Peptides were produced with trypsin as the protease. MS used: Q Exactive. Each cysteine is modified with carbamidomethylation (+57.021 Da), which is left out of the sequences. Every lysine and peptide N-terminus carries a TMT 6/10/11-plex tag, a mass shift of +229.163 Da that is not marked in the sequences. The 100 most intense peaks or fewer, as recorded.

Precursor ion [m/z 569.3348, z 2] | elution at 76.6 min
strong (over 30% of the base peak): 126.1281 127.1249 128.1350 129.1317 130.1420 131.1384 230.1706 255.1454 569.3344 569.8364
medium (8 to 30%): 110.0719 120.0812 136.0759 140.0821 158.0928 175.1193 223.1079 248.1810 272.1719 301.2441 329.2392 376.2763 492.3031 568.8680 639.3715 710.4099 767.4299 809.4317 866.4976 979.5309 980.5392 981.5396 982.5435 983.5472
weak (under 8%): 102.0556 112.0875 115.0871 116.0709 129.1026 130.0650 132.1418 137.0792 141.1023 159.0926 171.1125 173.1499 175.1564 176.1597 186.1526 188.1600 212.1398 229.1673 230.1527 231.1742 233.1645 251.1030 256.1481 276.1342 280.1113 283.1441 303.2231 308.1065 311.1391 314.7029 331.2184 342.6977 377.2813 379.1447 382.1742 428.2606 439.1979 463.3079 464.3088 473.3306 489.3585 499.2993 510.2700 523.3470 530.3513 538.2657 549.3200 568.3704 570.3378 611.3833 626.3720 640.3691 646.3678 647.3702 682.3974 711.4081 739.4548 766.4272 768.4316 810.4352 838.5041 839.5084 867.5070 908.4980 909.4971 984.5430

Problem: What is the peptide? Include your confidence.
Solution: VYFAGVPR, high

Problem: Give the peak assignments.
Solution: y1+ at 175.1193, y2+ at 272.1719, y4+ at 428.2606, y5+ at 499.2993, y6+ at 646.3678, y7+ at 809.4317, b1+ at 329.2392, b2+ at 492.3031, b3+ at 639.3715, b4+ at 710.4099, b5+ at 767.4299, b6+ at 866.4976, y1-NH3+ at 158.0928, y2-NH3+ at 255.1454, a1+ at 301.2441, a6+ at 838.5041, p++ at 569.3344, internal FAG at 276.1342, internal YF-CO at 283.1441, internal YF at 311.1391, internal YFA at 382.1742, internal YFAG at 439.1979, R-NH3 immonium at 112.0875, F immonium at 120.0812, Y immonium at 136.0759, tag ion at 230.1706, tag reporter at 126.1281, tag reporter at 127.1249, tag reporter at 128.1350, tag reporter at 129.1317, tag reporter at 130.1420, tag reporter at 131.1384, tag reporter iso1 at 132.1418, Y immonium iso1 at 137.0792, tag ion iso1 at 231.1742, y2-NH3+ iso1 at 256.1481, p++ iso1 at 569.8364, p++ iso2 at 570.3378, b3+ iso1 at 640.3691, y6+ iso1 at 647.3702, b4+ iso1 at 711.4081, b5+ iso1 at 768.4316, y7+ iso1 at 810.4352, a6+ iso1 at 839.5084, b6+ iso1 at 867.5070

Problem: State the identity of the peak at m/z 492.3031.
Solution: The ion b2+ gives the peak at m/z 492.3031; it corresponds to the first 2 residues (VY), charge 1+.